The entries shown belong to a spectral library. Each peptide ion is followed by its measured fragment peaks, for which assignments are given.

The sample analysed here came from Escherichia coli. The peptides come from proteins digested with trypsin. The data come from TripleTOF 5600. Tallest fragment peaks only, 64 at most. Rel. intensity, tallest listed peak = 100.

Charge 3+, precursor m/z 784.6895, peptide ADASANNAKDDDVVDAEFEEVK
129.101:12.1  141.067:12.7  159.077:12.1[a2]  187.070:26.6[b2]  246.185:21.7[y2]  258.108:26.6[b3]  274.102:9.7[internal-DAS]  277.126:14.5  300.128:15.8  316.114:12.1[internal-DAE]
327.128:12.1[b4-H2O]  357.212:9.7[y3-H2O]  375.221:9.7[y3]  406.158:14.5  416.185:19.3[b5]  463.195:9.7  504.268:19.4[y4]  517.230:9.7  545.253:12.1  573.255:16.9
585.734:9.7[b12-H2O++]  606.249:10.3  630.294:16.9  635.775:10.3[b13-NH3++]  651.335:60.4[y5]  659.277:9.7  684.275:11.0  691.279:12.7  694.301:9.7  698.278:12.1[b8-NH3]
715.296:9.7[b8]  721.266:16.9  758.300:9.7  777.427:9.7  780.370:33.8[y6]  780.399:33.8  786.841:9.7[b16++]  820.348:16.9  843.379:14.5[b9]  844.333:14.5
851.421:65.2[y7]  931.384:14.5  966.404:31.4  966.438:100.0[y8]  966.465:53.8  966.502:35.1  968.951:14.6[y17++]  1002.447:12.1  1004.473:12.7[y18++]  1047.985:12.1[y19++]
1048.481:23.0[y9-NH3]  1065.479:19.3  1065.520:75.2[y9]  1065.564:20.0  1073.458:14.6[b11]  1083.498:12.1[y20++]  1101.487:9.7  1170.476:12.1[b12-H2O]  1171.460:21.7[b12-NH3]  1188.483:60.4[b12]
1188.496:33.8  1253.483:11.0  1270.550:12.7  1287.553:85.3[b13]
Estimated confidence: firm

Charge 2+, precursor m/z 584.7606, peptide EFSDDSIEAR
97.026:9.1  112.048:16.7  136.063:16.7  152.054:33.3  175.118:5.6[y1]  231.115:5.6  246.159:11.3[y2]  248.077:5.6  249.123:8.3[a2]  330.048:5.6
330.135:11.2  375.201:8.3[y3]  385.040:5.6  387.116:5.6  405.124:5.6[internal-SDDS]  427.815:5.6  488.283:8.3[y4]  525.904:100.0  575.318:28.5[y5]  612.303:11.1
624.340:6.3  690.339:5.6[y6]  805.359:8.3[y7]  887.321:5.6  892.389:30.6[y8]
Estimated confidence: firm